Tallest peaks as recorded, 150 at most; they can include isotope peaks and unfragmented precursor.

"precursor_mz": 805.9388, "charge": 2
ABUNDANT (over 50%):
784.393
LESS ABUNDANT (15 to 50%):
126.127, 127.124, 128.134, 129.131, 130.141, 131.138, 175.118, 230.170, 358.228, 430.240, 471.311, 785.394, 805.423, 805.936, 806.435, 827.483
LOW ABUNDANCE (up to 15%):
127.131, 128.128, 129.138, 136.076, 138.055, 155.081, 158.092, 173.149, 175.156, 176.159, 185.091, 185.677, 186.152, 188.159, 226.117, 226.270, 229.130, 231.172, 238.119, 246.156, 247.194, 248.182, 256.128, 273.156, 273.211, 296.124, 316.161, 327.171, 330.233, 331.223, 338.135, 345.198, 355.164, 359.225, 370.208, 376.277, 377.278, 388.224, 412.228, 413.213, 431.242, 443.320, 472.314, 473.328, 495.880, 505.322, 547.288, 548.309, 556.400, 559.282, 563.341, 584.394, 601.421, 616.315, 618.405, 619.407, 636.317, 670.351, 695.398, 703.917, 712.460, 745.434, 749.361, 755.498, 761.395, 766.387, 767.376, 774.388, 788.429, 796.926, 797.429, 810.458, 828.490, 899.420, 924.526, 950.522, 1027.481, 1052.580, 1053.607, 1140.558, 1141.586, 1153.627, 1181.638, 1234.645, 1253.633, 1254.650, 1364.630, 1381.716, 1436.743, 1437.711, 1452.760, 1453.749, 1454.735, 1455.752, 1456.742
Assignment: [+229.1629]-QLLQDPQEPSAR
How sure: 99%
Alternatives: none
Mods: a TMT 6/10/11-plex tag on the N-terminus | Formula: C66[13C]4H116N19[15N]O23 | Calculated mass: 1609.8627 Da | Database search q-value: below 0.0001 | From protein: rRNA methyltransferase 1, mitochondrial (MRM1, Q6IN84) | Organism: Homo sapiens | Measured neutral mass: 1609.863 Da
Annotation: 126.127: reporter ion | 127.124: reporter ion | 127.131: reporter ion | 128.128: reporter ion | 128.134: reporter ion | 129.131: reporter ion | 129.138: reporter ion | 130.141: reporter ion | 131.138: reporter ion | 158.092: y1-NH3 | 175.118: y1 | 185.091: int(PS) | 226.117: int(PQ) | 229.130: y2-NH3 | 230.170: tag ion | 231.172: tag ion iso1 | 238.119: int(PSA-H2O) | 246.156: y2 | 256.128: int(PSA) | 316.161: y3-NH3 | 330.233: a1 | 358.228: b1 | 412.228: y4-H2O | 413.213: y4-NH3 | 430.240: y4 | 431.242: y4 iso1 | 443.320: a2 | 471.311: b2 | 472.314: b2 iso1 | 556.400: a3 | 559.282: y5 | 584.394: b3 | 712.460: b4 | 766.387: y7-H2O | 767.376: y7-NH3 | 784.393: y7 | 785.394: y7 iso1 | 796.926: p-H2O²⁺ | 797.429: p-NH3²⁺ | 805.936: p²⁺ | 806.435: p²⁺ iso1 | 810.458: b5-NH3 | 827.483: b5 | 828.490: b5 iso1 | 899.420: y8 | 924.526: b6 | 1027.481: y9 | 1052.580: b7 | 1140.558: y10 | 1181.638: b8 | 1253.633: y11 | 1436.743: b11

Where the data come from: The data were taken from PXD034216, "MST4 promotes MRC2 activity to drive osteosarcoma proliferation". The biological material was derived from Homo sapiens. The sample: strain: SaOS-2; material: osteosarcoma cells; tmt mix: MST4 overexpression and empty vector control, three replicates each. Proteins were subjected to digestion with trypsin. Instrument used: Orbitrap Fusion. Fragmentation used: HCD.